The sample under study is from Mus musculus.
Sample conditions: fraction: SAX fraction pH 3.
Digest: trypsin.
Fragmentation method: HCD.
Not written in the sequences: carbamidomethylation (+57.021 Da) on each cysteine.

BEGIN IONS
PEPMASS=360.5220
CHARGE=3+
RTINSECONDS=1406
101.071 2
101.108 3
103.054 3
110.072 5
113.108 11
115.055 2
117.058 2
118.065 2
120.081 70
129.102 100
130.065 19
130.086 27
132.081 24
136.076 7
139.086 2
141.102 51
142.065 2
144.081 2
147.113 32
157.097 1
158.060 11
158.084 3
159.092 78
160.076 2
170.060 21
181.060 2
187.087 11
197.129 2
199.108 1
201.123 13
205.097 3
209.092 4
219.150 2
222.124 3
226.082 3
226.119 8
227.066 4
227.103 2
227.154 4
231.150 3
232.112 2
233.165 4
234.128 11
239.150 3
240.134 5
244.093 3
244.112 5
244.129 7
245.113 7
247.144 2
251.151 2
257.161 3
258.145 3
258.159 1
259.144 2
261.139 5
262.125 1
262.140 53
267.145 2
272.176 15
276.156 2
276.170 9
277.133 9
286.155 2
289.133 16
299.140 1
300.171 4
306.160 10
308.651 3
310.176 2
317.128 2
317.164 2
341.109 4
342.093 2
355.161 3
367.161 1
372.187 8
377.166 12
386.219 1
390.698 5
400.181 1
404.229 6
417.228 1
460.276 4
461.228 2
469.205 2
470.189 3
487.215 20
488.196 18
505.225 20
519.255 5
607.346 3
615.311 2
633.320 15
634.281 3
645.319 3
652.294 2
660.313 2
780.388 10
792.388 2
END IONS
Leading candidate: LWFKQDDK - 99%
Mods: none | Formula: C51H74N12O14 | Error: -0.5 ppm | Matched intensity: 60% | Cleavages seen: 6 of 7 | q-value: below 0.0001 | From protein: Insulin-degrading enzyme (Ide, Q9JHR7) | Position in protein: 559-566 | Organism: Mus musculus | Order not fixed by the main ion series: L1-W2
What each peak is:
- imm Q, 101.071
- imm K, 101.108
- imm F, 120.081
- y1-H2O, 129.102
- y1-NH3, 130.086
- y1, 147.113
- imm W, 159.092
- int QD, 244.093
- y4-H2O++, 244.112
- y2-H2O, 244.129
- y2-NH3, 245.113
- int KQ, 257.161
- y2, 262.140
- a2, 272.176
- int FK, 276.170
- b2, 300.171
- y5-NH3++, 308.651
- y5++, 317.164
- int KQD, 372.187
- y3, 377.166
- y6++, 390.698
- int FKQ, 404.229
- y4-H2O, 487.215
- y4-NH3, 488.196
- y4, 505.225
- int FKQD, 519.255
- y5-H2O, 615.311
- y5, 633.320
- y6, 780.388